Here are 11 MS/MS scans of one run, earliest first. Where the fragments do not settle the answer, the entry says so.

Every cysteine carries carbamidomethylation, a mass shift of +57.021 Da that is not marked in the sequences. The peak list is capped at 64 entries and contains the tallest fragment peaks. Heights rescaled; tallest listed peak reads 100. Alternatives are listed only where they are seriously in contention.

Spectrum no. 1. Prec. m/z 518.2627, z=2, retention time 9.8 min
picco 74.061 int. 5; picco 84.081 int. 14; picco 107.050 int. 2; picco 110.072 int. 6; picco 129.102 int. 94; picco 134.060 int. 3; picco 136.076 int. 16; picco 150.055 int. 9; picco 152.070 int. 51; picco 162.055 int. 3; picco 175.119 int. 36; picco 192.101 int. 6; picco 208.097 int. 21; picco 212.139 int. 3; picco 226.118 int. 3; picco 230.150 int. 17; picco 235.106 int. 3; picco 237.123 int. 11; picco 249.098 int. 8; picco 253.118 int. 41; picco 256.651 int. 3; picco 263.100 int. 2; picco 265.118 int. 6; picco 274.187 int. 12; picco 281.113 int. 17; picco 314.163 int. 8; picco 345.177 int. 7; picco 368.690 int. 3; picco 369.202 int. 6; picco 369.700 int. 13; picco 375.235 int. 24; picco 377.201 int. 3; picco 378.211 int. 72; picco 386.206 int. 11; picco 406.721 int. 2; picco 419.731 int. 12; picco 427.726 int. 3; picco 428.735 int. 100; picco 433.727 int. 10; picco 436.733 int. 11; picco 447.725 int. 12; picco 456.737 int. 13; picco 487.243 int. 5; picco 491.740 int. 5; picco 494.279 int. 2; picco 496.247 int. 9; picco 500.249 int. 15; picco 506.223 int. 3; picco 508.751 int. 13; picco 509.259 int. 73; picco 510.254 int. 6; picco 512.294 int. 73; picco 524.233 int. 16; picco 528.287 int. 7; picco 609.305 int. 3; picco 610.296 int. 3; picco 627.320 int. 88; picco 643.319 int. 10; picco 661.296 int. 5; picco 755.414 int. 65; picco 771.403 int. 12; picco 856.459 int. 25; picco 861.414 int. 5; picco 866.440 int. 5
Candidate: none found

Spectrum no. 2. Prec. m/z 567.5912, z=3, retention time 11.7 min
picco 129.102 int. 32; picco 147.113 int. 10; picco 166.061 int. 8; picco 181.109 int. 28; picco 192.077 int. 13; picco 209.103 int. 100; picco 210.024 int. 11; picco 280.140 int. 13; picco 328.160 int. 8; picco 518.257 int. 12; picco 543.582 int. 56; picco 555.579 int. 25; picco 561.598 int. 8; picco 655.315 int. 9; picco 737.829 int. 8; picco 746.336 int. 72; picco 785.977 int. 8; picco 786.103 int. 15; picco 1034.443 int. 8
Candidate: AHAEEKSYEHGENAK with an M+1 precursor, probable
Formula: C71H106N22O27 | Explained intensity: 80% | Bonds covered: 7 of 14 | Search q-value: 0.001
Peak assignments: y1-H2O (129.10), y1 (147.11), a2 (181.11), b2 (209.10), b3 (280.14), y6++ (328.16), y5 (518.26), y14+++ (543.58), y6 (655.32), y13-NH3++ (737.83), y13++ (746.34), y9 (1034.44)

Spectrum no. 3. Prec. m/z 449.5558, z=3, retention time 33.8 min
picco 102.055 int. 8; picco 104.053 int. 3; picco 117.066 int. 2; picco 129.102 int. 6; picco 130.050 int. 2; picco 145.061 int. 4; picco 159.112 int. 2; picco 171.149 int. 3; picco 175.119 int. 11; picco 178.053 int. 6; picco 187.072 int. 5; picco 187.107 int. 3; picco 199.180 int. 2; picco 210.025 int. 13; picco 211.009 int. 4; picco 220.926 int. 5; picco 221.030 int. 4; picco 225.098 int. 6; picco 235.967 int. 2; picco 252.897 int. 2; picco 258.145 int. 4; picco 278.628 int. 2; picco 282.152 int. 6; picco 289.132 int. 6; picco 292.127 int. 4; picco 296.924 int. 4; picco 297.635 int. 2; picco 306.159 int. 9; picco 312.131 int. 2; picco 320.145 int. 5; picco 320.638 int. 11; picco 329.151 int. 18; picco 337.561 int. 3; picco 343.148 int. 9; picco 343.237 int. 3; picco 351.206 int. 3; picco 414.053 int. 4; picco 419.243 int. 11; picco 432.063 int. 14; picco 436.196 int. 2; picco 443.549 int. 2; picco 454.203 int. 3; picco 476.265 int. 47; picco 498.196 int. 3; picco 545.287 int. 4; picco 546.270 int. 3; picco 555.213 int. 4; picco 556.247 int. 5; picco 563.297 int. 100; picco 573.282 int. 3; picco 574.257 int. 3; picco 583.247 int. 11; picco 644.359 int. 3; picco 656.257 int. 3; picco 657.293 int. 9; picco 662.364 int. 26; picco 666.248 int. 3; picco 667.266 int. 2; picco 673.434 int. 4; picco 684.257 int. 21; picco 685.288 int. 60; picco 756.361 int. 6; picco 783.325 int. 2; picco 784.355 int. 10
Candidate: SRSGE(-18.01)GEVSGLMR, unlikely / SRS(-18.01)GEGEVSGLMR, unlikely / S(-18.01)RSGEGEVSGLMR, unlikely / SRSGEGE(-18.01)VSGLMR, unlikely
Same sequence; the site is what is uncertain.
Peak assignments for the first candidate: immonium E (102.06), immonium M (104.05), int. SG-CO (117.07), int. SG (145.06), int. VS-CO (159.11), y1 (175.12), int. GE (187.07), int. VS (187.11), int. SGL (258.15), b6++ (278.63), y5++ (282.15), y2-NH3 (289.13), y2 (306.16), b7++ (343.15), y3 (419.24), b9++ (436.20), precursor-H2O+++ (443.55), y4 (476.27), y5-H2O (545.29), y5-NH3 (546.27), b6 (556.25), y5 (563.30), y6-H2O (644.36), a7 (657.29), y6 (662.36), b7 (685.29), a8 (756.36), b8 (784.36)

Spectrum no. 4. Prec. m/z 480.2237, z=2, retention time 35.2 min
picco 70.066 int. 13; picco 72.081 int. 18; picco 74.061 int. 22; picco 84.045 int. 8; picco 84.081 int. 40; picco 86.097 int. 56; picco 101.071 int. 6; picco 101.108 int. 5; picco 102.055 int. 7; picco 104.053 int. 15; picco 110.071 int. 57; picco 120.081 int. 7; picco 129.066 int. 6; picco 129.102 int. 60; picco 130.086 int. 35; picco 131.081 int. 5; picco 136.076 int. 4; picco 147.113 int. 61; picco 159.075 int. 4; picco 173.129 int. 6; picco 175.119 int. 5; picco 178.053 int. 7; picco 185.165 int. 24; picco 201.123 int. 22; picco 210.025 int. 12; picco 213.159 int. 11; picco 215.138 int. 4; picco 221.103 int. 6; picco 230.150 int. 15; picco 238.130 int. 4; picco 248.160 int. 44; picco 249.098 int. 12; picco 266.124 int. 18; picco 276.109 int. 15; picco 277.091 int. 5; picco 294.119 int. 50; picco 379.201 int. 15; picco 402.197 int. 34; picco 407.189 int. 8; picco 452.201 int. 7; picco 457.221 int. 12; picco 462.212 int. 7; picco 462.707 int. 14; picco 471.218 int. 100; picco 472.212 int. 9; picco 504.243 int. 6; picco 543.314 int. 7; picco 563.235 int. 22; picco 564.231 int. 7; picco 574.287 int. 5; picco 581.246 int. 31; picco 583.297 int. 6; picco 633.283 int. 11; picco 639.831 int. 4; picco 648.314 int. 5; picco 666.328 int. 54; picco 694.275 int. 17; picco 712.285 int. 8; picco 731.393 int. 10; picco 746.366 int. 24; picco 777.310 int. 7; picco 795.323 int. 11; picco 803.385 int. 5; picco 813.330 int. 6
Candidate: (+27.99)-QHWTMTK, probable
Formula: C42H62N12O12S | Error: -0.2 ppm | Explained intensity: 68% | Bonds covered: 5 of 6 | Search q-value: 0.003
Peak assignments: immonium T (74.06), immonium Q-NH3 (84.05), immonium K-NH3 (84.08), immonium Q (101.07), immonium K (101.11), immonium M (104.05), immonium H (110.07), a1 (129.07), y1-H2O (129.10), y1-NH3 (130.09), y1 (147.11), y2-H2O (230.15), y2 (248.16), a2 (266.12), b2-H2O (276.11), b2-NH3 (277.09), b2 (294.12), y3 (379.20), y6++ (402.20), a3 (452.20), precursor-H2O++ (471.22), b4-H2O (563.24), b4 (581.25), y5-H2O (648.31), y5 (666.33), b5-H2O (694.28), b5 (712.29), b6-H2O (795.32), y6 (803.39), b6 (813.33)

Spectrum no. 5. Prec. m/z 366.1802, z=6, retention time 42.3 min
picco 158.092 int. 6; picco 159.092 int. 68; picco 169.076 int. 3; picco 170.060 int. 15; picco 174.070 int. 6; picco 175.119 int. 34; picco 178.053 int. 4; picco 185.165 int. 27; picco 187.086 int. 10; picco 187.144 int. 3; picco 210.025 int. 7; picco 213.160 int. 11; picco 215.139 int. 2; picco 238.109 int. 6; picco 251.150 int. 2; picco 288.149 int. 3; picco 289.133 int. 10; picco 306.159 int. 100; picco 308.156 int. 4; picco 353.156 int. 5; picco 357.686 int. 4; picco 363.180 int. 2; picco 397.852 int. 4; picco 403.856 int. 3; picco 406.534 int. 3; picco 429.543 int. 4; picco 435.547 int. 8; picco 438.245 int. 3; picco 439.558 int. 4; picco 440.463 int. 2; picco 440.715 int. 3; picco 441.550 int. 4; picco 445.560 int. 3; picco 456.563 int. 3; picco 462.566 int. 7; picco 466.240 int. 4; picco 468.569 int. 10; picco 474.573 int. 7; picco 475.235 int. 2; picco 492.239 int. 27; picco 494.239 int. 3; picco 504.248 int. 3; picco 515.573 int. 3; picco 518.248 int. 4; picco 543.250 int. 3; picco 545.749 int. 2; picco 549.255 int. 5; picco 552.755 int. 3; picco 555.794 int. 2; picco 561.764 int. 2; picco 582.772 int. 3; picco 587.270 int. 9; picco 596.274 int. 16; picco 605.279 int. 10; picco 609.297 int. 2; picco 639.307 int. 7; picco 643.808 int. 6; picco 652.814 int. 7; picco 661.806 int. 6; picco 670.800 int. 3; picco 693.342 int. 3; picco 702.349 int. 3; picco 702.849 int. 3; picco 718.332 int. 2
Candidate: VLTNHIHTGHHSSMFWMR with an M+1 precursor, probable
Formula: C97H143N31O24S2 | Explained intensity: 62% | Bonds covered: 8 of 17 | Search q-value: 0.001
Peak assignments: y1-NH3 (158.09), immonium W (159.09), y1 (175.12), a2 (185.17), int. LT-CO (187.14), b2 (213.16), int. LT (215.14), y3-NH3++ (238.11), int. HI (251.15), y2-H2O (288.15), y2-NH3 (289.13), y2 (306.16), int. TNH (353.16), b12+++ (445.56), int. LTNH (466.24), b13+++ (474.57), y3 (492.24), b14+++ (518.25), b10++ (555.79), y4 (639.31), b13-H2O++ (702.35), b13-H2O++ iso1 (702.85)

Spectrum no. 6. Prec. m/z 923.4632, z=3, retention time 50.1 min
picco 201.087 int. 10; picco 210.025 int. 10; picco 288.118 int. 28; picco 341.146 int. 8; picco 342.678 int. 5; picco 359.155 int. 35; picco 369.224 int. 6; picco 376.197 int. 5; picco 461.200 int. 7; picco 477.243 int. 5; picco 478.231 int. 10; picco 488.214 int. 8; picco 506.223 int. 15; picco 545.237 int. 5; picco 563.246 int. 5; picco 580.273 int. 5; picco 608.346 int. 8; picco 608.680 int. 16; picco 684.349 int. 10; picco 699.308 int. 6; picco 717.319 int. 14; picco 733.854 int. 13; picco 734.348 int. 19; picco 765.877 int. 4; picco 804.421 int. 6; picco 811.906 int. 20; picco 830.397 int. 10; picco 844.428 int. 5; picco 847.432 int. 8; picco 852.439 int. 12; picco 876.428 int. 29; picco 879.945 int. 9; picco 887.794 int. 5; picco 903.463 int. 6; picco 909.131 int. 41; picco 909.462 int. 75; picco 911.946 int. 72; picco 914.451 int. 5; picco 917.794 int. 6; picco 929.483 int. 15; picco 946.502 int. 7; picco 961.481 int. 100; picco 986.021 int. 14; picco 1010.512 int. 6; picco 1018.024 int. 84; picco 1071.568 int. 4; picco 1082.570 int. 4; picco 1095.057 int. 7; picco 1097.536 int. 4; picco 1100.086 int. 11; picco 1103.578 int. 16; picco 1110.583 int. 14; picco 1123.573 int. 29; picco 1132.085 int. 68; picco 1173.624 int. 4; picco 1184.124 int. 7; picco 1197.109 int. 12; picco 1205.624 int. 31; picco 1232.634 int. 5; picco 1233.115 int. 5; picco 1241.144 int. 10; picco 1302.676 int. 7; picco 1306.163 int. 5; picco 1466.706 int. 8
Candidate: SAEAFGK(+43.01)IVAERPGTNSTGPAPM(+15.99)APPR, probable
Formula: C118H190N36O39S | Error: -1.2 ppm | Explained intensity: 85% | Bonds covered: 16 of 26 | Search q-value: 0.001
Peak assignments: int. AE (201.09), b3 (288.12), b4-H2O (341.15), y6++ (342.68), b4 (359.16), y3 (369.22), int. FGK(+43.01) (376.20), a5 (478.23), b5-H2O (488.21), b5 (506.22), b6-H2O (545.24), b6 (563.25), y6 (684.35), b7-NH3 (717.32), y15++ (733.85), b7 (734.35), y16++ (811.91), b8-NH3 (830.40), y17-CH4SO++ (844.43), b8 (847.43), y8 (852.44), y17++ (876.43), b17++ (879.95), y9 (909.46), y18++ (911.95), precursor-NH3+++ (917.79), y19-CH4SO++ (929.48), b9 (946.50), y19++ (961.48), y20-CH4SO++ (986.02), y10 (1010.51), y20++ (1018.02), y21-CH4SO++ (1071.57), y21-NH3++ (1095.06), y11 (1097.54), y22-CH4SO++ (1100.09), y21++ (1103.58), y22-NH3++ (1123.57), y22++ (1132.09), y23-CH4SO++ (1173.62), y23-NH3++ (1197.11), y23++ (1205.62), y24-NH3++ (1232.63), y24++ (1241.14), b12 (1302.68), y15 (1466.71)

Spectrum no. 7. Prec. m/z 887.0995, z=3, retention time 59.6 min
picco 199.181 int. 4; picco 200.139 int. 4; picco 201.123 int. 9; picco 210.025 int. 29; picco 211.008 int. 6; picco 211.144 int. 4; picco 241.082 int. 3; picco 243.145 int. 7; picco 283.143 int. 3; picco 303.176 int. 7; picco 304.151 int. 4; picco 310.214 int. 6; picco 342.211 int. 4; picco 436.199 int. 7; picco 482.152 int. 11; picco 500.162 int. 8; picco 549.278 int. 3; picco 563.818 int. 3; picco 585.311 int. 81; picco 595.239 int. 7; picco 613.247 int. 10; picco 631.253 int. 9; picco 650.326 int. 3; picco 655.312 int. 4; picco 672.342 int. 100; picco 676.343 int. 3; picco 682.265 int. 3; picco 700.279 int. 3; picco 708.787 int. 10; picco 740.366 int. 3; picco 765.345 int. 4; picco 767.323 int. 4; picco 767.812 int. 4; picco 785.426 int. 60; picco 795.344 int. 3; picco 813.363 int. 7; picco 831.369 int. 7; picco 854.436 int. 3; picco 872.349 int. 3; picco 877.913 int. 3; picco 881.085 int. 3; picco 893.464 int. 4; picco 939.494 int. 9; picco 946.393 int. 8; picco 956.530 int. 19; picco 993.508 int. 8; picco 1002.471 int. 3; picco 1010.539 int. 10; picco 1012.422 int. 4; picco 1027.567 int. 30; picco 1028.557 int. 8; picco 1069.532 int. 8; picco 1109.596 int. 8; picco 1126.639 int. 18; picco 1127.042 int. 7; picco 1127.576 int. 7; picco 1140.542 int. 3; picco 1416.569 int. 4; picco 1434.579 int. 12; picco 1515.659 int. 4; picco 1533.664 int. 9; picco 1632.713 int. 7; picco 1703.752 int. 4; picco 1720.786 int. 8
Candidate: EEDGSLSLDGADSTGVVAK(+43.01)LSPANQR, possible
Peak assignments: int. SL (201.12), b2-H2O (241.08), int. AK(+43.01) (243.15), y2 (303.18), int. VAK(+43.01) (342.21), b5-H2O (500.16), y10++ (563.82), y5 (585.31), b6-H2O (613.25), b6 (631.25), y6-NH3 (655.31), y6 (672.34), b7-H2O (700.28), y7 (785.43), b8-H2O (813.36), b8 (831.37), precursor-H2O+++ (881.09), y8-NH3 (939.49), b9 (946.39), y8 (956.53), y9-NH3 (1010.54), y9 (1027.57), y10-NH3 (1109.60), y10 (1126.64), b15-H2O (1416.57), b15 (1434.58), b16-H2O (1515.66), b16 (1533.66), b17 (1632.71), b18 (1703.75)

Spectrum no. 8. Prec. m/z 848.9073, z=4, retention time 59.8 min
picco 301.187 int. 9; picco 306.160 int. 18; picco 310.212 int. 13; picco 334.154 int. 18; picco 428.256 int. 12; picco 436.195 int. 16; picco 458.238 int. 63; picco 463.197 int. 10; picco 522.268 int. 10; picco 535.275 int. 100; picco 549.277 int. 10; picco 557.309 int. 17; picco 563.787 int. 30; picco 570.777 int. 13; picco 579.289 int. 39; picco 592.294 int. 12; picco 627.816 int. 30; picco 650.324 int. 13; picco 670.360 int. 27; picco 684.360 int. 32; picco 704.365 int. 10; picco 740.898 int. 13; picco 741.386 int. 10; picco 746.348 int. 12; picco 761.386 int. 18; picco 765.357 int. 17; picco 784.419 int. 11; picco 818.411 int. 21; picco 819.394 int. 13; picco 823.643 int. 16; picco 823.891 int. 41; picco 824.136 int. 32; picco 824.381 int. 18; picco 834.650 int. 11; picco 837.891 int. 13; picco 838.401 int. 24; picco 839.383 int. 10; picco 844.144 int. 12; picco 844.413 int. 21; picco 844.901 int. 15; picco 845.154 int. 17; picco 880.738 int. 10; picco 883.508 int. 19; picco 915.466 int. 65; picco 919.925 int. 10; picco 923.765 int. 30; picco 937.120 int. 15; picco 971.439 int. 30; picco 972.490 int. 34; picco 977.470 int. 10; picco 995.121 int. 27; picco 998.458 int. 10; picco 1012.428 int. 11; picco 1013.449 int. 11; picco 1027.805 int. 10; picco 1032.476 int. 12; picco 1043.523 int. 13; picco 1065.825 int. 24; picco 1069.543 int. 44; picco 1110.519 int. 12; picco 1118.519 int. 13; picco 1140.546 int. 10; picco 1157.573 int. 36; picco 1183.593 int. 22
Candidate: unidentified

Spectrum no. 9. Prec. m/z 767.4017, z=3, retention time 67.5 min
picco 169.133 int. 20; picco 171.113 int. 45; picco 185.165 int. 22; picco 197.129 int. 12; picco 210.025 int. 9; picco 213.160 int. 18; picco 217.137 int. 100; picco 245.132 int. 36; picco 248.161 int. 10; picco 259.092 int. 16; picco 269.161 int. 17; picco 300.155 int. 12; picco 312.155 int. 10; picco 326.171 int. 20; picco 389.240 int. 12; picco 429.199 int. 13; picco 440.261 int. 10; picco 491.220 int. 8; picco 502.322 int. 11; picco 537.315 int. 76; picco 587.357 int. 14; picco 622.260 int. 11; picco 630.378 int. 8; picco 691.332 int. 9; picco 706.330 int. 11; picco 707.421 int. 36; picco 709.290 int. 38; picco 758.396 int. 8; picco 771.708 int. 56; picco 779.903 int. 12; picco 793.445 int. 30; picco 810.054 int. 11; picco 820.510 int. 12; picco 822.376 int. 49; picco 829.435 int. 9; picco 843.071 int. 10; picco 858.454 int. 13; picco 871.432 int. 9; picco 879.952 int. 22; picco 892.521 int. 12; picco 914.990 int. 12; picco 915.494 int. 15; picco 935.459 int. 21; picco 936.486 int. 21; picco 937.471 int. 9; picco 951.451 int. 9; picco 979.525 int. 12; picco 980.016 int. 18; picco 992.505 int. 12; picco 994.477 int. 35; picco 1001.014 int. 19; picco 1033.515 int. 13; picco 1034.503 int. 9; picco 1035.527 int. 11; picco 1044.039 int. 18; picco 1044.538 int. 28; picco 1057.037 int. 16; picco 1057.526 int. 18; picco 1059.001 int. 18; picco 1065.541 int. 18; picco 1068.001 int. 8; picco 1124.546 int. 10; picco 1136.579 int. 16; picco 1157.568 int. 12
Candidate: GLEEITVHNK(+43.01)DEVYQILEK, probable
Formula: C101H162N26O35 | Error: +5.9 ppm | Explained intensity: 24% | Bonds covered: 12 of 18 | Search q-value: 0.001
Peak assignments: b2 (171.11), b3 (300.16), y3 (389.24), b4 (429.20), y4 (502.32), y5 (630.38), y12++ (779.90), y6 (793.45), y13++ (829.44), y14-NH3++ (871.43), y14++ (879.95), y7 (892.52), y15++ (936.49), y16-NH3++ (992.51), y16++ (1001.01), y17-NH3++ (1057.04), y17++ (1065.54), y9 (1136.58)

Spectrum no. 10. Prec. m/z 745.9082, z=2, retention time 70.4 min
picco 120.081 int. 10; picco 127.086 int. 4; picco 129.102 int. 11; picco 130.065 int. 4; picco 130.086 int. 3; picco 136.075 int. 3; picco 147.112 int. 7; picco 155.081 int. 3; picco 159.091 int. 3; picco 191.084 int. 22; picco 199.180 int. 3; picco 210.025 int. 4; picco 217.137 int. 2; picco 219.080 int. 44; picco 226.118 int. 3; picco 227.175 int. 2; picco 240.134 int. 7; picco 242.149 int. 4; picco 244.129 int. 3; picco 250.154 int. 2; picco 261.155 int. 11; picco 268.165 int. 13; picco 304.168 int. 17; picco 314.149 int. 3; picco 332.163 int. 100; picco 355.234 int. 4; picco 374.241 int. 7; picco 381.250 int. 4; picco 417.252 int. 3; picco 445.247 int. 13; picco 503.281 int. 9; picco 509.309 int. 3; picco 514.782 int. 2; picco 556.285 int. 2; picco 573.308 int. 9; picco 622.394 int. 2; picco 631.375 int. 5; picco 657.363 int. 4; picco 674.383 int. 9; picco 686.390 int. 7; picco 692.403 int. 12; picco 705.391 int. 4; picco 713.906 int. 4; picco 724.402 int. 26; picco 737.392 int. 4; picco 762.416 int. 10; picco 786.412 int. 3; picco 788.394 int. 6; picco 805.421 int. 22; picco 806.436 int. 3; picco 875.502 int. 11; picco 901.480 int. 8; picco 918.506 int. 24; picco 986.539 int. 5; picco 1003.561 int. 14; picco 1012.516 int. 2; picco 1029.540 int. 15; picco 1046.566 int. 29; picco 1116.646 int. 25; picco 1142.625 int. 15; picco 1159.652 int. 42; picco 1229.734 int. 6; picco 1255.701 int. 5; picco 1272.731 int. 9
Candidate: M(+15.99)AILQIMK(+43.01)ELNK, probable
Formula: C64H115N17O19S2 | Error: +1.5 ppm | Explained intensity: 75% | Bonds covered: 10 of 11 | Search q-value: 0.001
Peak assignments: y1-H2O (129.10), y1-NH3 (130.09), y1 (147.11), b2-CH4SO (155.08), a2 (191.08), int. IL-CO (199.18), b2 (219.08), int. IL (227.18), int. LQ (242.15), y2-NH3 (244.13), y2 (261.16), b3-CH4SO (268.17), a3 (304.17), b3-H2O (314.15), b3 (332.16), int. ILQ (355.23), y3 (374.24), b4-CH4SO (381.25), a4 (417.25), b4 (445.25), y4 (503.28), b5-CH4SO (509.31), y8-H2O++ (514.78), b5-NH3 (556.29), b5 (573.31), b6-CH4SO (622.39), y5 (674.38), b6 (686.39), precursor-CH4SO++ (713.91), precursor-NH3++ (737.39), y6-NH3 (788.39), y6 (805.42), y7-NH3 (901.48), y7 (918.51), y8-NH3 (1029.54), y8 (1046.57), y9-NH3 (1142.63), y9 (1159.65), y10-NH3 (1255.70), y10 (1272.73)

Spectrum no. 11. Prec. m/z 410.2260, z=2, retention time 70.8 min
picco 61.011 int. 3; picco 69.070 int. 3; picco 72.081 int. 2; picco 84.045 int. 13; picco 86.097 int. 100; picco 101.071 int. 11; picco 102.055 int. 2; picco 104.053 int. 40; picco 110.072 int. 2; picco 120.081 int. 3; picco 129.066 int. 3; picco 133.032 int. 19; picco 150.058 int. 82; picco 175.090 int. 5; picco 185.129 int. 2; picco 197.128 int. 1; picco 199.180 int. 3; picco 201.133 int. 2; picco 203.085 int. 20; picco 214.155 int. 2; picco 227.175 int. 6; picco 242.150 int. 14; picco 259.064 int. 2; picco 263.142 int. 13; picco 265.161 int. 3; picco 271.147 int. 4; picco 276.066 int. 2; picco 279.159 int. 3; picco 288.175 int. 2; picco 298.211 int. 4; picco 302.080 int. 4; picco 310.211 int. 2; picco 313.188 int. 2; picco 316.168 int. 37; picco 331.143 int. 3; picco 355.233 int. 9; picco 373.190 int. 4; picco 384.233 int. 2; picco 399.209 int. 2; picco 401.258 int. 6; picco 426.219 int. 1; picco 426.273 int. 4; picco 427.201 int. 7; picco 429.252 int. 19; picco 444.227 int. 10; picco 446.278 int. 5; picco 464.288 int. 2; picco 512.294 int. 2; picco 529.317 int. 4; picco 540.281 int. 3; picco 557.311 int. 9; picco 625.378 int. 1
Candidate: MAILQIM, probable
Formula: C36H66N8O9S2 | Error: -2.4 ppm | Explained intensity: 81% | Bonds covered: 5 of 6 | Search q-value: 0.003
Peak assignments: immonium Q-NH3 (84.05), immonium L/I (86.10), immonium Q (101.07), immonium M (104.05), y1 (150.06), a2 (175.09), int. AI (185.13), int. IL-CO (199.18), b2 (203.09), int. LQ-CO (214.16), int. IL (227.18), int. LQ (242.15), y2 (263.14), a3 (288.18), int. AIL (298.21), b3 (316.17), int. ILQ (355.23), y3-H2O (373.19), a4 (401.26), int. AILQ (426.27), b4 (429.25), a5 (529.32), b5-NH3 (540.28), b5 (557.31)

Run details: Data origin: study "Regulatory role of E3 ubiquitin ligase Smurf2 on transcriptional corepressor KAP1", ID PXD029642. The specimen is from Homo sapiens. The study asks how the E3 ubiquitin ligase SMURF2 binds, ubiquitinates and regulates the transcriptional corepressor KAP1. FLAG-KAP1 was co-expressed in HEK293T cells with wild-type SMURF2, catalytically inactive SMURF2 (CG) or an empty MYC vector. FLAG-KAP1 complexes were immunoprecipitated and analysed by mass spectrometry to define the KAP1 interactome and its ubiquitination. Enzyme: trypsin. Tandem mass spectra were obtained on Q Exactive by means of HCD fragmentation.